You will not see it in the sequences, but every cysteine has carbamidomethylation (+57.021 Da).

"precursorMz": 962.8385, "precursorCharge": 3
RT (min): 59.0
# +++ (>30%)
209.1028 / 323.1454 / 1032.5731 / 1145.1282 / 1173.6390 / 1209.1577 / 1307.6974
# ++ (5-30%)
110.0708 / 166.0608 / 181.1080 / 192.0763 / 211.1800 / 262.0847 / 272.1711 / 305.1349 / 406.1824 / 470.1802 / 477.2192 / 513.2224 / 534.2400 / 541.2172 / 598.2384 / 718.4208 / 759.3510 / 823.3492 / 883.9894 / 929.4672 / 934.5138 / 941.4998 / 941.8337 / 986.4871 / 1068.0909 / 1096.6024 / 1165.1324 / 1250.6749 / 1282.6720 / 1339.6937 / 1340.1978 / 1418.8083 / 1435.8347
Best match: AHNM[+15.9949]AGPGAPVTTTEPVTVQEILQRPR
Assignment confidence: 0.90
Next best: none in contention
Error: +4.1 ppm
Explained intensity: 94%
Bond coverage: 12 of 26
From protein: Myosin-binding protein C, cardiac-type (MYBPC3, Q14896)
Position in protein: 946-972
Precursor neutral mass: 2885.494 Da
Fragment ions: 1032.5731 (y18^2), 209.1028 (b2), 1173.6390 (y22^2), 1145.1282 (y21^2), 323.1454 (b3), 1209.1577 (y23^2), 1307.6974 (y25-CH4SO^2), 718.4208 (y12^2), 470.1802 (b4), 1250.6749 (y24-CH4SO^2), 1340.1978 (y25^2 13C), 541.2172 (b5), 823.3492 (b9), 598.2384 (b6), 262.0847 (int(NM[+15.9949])), 941.8337 (precursor-CH4SO^3 13C), 1068.0909 (y19^2), 181.1080 (a2), 934.5138 (y16^2), 272.1711 (y2), 1096.6024 (y20^2), 1435.8347 (y12), 534.2400 (b6-CH4SO), 1339.6937 (y25^2), 1418.8083 (y12-NH3), 759.3510 (b9-CH4SO), 1165.1324 (y22-NH3^2), 406.1824 (b4-CH4SO), 110.0708 (imm H), 513.2224 (a5), 477.2192 (b5-CH4SO), 1282.6720 (y24^2), 305.1349 (b3-H2O), 941.4998 (precursor-CH4SO^3), 883.9894 (y15^2)

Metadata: The sample was prepared from Homo sapiens. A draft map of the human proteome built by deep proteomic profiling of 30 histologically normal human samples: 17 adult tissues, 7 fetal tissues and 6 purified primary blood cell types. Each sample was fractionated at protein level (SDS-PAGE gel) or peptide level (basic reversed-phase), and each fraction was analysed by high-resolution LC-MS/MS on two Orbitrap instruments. Conditions of this sample: clinical group: histologically normal; time: adult; material: heart; extract: SDS-PAGE gel protein fractionation; method: gel fractionation, LTQ Orbitrap Elite; fraction: 09. The peptides come from proteins digested with trypsin. Peptide fragmentation: HCD.